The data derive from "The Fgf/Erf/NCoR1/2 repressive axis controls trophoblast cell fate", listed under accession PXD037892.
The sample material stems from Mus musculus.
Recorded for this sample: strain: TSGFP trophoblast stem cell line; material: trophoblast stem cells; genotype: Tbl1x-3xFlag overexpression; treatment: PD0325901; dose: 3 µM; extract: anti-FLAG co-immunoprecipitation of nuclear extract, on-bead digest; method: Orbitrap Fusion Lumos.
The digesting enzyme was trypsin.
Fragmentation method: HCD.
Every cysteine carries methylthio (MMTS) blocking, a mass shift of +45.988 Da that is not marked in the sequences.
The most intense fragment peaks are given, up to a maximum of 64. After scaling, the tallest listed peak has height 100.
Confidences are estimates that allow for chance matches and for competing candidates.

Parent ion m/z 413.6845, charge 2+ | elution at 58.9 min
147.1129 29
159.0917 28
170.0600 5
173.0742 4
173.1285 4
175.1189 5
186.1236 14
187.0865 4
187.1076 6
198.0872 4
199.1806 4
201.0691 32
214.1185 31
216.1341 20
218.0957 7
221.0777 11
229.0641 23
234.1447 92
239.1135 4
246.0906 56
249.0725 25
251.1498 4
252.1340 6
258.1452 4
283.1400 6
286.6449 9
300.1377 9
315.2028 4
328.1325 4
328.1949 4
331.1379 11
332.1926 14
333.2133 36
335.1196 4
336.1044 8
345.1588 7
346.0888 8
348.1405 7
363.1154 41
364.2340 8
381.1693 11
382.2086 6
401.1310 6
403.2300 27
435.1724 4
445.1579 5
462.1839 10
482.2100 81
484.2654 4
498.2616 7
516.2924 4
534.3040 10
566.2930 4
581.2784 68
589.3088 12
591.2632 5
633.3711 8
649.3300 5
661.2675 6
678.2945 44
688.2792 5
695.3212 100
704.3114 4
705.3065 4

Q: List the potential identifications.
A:
  MNVCVSK | 0.99

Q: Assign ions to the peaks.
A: y1 = 147.1129; internal NV-CO = 186.1236; internal VS = 187.1076; internal NV = 214.1185; y2-H2O = 216.1341; a2 = 218.0957; internal VC-CO = 221.0777; b2-NH3 = 229.0641; y2 = 234.1447; b2 = 246.0906; internal VC = 249.0725; y3-H2O = 315.2028; b3-NH3 = 328.1325; y3 = 333.2133; internal CVS = 336.1044; b3 = 345.1588; internal VCV = 348.1405; internal NVC = 363.1154; internal VCVS = 435.1724; internal NVCV = 462.1839; y4 = 482.2100; y5 = 581.2784; y6-NH3 = 678.2945; y6 = 695.3212

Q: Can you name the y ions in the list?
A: y1, y2, y3, y4, y5 and y6.

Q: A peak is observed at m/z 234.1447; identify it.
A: Assignment for m/z 234.1447: y2, i.e. the last 2 residues (SK), charge 1+.

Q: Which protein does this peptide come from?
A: Heterogeneous nuclear ribonucleoprotein L (Hnrnpl, Q8R081), residues 446 to 452.